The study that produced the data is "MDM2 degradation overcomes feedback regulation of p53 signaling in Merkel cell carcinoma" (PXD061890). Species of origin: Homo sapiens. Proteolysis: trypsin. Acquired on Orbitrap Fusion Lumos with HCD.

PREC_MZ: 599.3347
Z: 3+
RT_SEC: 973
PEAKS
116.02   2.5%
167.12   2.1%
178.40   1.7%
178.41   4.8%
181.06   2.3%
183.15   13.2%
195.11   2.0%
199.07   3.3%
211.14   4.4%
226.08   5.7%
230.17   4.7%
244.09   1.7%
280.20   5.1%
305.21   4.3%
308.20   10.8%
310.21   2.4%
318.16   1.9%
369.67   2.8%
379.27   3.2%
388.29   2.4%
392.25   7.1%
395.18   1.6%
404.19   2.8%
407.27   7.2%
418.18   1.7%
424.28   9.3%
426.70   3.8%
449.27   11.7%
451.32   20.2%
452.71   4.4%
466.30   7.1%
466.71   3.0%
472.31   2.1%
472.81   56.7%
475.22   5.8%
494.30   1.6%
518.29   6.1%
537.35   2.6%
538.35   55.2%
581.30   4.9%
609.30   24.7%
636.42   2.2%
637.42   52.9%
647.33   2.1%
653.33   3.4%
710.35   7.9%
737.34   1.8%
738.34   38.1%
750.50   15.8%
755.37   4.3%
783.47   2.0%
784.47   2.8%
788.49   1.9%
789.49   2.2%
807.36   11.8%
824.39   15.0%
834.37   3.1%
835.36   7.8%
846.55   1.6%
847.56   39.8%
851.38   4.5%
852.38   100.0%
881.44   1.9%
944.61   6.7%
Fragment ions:
| m/z | ion |
|---|---|
| 167.12 | internal PP-CO |
| 183.15 | internal PI-CO |
| 195.11 | internal PP |
| 211.14 | internal PI |
| 226.08 | internal EN-H2O |
| 244.09 | internal EN |
| 305.21 | whole tag |
| 308.20 | internal PPI |
| 310.21 | y3-H2O^2+ |
| 392.25 | b1 |
| 407.27 | internal PPIV |
| 424.28 | y5^2+ |
| 449.27 | b2 |
| 451.32 | y1 |
| 472.81 | y6^2+ |
| 494.30 | internal PPIVS |
| 538.35 | y2 |
| 581.30 | a3 |
| 609.30 | b3 |
| 637.42 | y3 |
| 710.35 | a4 |
| 738.34 | b4 |
| 750.50 | y4 |
| 824.39 | a5 |
| 834.37 | b5-H2O |
| 835.36 | b5-NH3 |
| 847.56 | y5 |
| 852.38 | b5 |
| 944.61 | y6 |
Sequences that fit:
1. [TMTpro]-SGC[Carbamidomethyl]ENPPIVSK[TMTpro] [0.99]
Calculated monoisotopic mass: 1794.9795 Da; Error: +1.5 ppm; Intensity explained: 82%; Cleavages seen: 10 of 10; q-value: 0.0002; Source protein: TOX high mobility group box family member 4 (TOX4, O94842); Location: 575-585; Measured neutral mass: 1794.982 Da; Order not fixed by the main ion series: none